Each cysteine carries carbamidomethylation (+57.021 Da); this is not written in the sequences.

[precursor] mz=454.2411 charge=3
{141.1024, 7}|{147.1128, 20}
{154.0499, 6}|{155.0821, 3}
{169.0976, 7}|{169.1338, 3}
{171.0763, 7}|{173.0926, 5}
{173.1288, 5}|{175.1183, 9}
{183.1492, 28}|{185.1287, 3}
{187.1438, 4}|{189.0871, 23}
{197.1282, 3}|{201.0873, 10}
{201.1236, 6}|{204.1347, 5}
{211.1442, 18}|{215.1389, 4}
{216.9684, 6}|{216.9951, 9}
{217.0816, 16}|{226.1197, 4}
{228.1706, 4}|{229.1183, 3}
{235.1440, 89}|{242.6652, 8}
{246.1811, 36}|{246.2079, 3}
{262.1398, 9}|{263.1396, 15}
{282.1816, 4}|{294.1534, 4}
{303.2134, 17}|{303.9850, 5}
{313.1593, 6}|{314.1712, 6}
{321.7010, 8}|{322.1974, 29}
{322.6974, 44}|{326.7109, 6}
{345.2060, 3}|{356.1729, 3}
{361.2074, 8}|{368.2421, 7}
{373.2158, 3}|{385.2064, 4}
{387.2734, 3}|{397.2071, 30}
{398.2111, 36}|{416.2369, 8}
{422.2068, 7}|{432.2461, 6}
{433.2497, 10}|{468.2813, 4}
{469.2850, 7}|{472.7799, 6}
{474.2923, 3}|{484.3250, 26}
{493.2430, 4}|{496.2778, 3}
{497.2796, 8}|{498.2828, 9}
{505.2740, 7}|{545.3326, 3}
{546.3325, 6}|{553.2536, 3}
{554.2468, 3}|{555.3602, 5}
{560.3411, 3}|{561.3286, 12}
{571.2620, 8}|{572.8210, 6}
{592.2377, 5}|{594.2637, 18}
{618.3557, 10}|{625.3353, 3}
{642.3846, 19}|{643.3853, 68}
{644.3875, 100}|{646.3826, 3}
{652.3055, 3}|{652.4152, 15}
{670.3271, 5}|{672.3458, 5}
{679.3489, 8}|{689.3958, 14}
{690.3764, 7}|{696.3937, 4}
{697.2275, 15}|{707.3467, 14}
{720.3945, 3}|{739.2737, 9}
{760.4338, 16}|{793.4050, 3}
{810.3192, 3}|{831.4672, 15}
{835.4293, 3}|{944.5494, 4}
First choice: SEAELAAALSDKR - 0.90
Modifications: none
Error: +1.5 ppm
Explained intensity: 13%
Source protein: Lamin-B2 (LMNB2, F1MJI7)
Species: Bos taurus
Measured neutral mass: 1359.701 Da
Ion assignments:
* 175.1183 = y1
* 303.2134 = y2
* 505.2740 = y4
* 618.3557 = y5
* 689.3958 = y6
* 760.4338 = y7
* 831.4672 = y8
* 416.2369 = y8++
* 944.5494 = y9
* 472.7799 = y9++
* 572.8210 = y11++
* 217.0816 = b2
* 189.0871 = a2
Probable second peptide in the scan: YVPLADVK/2 at m/z 452.76, with y1 147.1128, y2 246.1811, b2 263.1396, y3 361.2074, y4 432.2461, y5 545.3326, y6 642.3846

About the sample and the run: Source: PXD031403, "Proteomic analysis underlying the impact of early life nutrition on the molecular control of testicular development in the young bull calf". Biological source: Bos taurus. Sample conditions: material: testes parenchyma. The digestion used trypsin. MS/MS on Q Exactive, fragmentation by HCD.